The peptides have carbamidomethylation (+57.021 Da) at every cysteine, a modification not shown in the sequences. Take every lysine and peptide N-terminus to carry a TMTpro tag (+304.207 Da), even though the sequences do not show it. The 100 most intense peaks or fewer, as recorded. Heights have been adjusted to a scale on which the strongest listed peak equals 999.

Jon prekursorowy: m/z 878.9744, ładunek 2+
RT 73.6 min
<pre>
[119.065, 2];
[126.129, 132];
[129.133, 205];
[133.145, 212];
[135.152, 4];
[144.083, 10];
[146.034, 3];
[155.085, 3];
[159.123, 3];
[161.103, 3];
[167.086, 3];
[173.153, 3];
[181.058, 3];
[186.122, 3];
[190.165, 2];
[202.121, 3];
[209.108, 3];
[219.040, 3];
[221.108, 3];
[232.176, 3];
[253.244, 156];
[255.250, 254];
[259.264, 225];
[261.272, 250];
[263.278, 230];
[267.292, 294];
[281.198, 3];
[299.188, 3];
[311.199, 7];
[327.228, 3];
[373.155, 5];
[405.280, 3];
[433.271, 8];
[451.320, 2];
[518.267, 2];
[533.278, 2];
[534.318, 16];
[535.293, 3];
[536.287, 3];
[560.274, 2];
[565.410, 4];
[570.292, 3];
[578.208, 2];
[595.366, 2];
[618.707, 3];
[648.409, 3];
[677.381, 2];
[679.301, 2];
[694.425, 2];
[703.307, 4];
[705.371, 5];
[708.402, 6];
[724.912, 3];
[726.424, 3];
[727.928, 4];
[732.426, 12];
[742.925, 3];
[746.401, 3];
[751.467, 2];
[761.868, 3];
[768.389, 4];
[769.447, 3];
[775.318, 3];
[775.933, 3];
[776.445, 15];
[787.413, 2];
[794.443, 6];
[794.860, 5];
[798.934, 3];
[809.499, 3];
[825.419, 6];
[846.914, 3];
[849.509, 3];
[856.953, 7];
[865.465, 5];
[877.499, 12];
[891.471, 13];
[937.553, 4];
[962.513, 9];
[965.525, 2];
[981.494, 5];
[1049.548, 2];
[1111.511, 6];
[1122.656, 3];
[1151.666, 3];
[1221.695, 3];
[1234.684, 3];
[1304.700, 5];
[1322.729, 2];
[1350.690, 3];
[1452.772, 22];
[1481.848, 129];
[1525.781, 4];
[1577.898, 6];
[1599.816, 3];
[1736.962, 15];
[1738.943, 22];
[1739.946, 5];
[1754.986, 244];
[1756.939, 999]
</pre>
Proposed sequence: QTLEDASKPC (prob. 85%)
Modifications: only the fixed ones
Precursor error: +1.1 ppm
Explained intensity: 47%
Bond coverage: 7 of 9
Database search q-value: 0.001
Stretches of unproven order: L3-E4, P9-C10
Marked peaks:
reporter ion	126.129
reporter ion	129.133
reporter ion	133.145
reporter ion	135.152
a1	405.280
b1	433.271
b2	534.318
y3	708.402
b8-H2O^2	732.426
b4	776.445
b5	891.471
b6	962.513
y6	981.494
b7	1049.548
b8	1481.848
p	1756.939

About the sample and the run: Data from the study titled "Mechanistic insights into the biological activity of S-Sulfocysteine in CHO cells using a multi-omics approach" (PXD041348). Species sampled: Cricetulus griseus. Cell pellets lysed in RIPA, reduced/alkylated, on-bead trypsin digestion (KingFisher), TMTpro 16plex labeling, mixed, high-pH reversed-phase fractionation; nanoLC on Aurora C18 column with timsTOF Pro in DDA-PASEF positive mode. Sample details: run type: fraction series; strain: CHO-K1 GS; material: cells; extract: tryptic peptides, high pH reversed-phase fraction; fraction: fraction 2. Protein digestion was performed with trypsin. These spectra were measured on timsTOF Pro.